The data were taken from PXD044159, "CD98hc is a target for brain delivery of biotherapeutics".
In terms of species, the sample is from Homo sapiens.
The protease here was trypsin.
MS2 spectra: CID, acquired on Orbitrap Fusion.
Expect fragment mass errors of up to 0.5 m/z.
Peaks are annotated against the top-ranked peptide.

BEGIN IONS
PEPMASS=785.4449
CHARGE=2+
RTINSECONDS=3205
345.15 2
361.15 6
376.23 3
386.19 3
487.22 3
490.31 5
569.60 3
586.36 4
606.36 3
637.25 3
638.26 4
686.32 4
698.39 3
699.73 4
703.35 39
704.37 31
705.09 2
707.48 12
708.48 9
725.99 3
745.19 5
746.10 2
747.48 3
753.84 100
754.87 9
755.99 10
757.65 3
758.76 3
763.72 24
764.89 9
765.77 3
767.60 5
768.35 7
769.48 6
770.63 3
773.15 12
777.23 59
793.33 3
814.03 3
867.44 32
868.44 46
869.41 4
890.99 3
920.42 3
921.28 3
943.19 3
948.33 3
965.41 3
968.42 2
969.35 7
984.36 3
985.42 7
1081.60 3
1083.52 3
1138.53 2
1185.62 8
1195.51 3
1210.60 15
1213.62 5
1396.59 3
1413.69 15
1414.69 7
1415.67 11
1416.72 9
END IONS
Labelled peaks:
- y1, 376.23
- b1, 386.19
- b2, 487.22
- y3, 490.31
- y4, 637.25
- b4-NH3, 686.32
- b4, 703.35
- y5, 768.35
- p-NH3++, 777.23
- y6, 867.44
- y7-NH3, 965.41
- y8, 1083.52
Suggested sequence: [+229.1629]-RTTDVMFGGK[+229.1629] (prob. 99%)
PTMs: a TMT 6/10/11-plex tag on the N-terminus and a TMT 6/10/11-plex tag on K10 | Molecular formula: C63[13C]8H118N16[15N]2O19S | Intensity explained: 27% | Bond coverage: 7 of 9 | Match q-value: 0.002 | Precursor neutral mass: 1568.875 Da | Residues the ladder does not order: T3-D4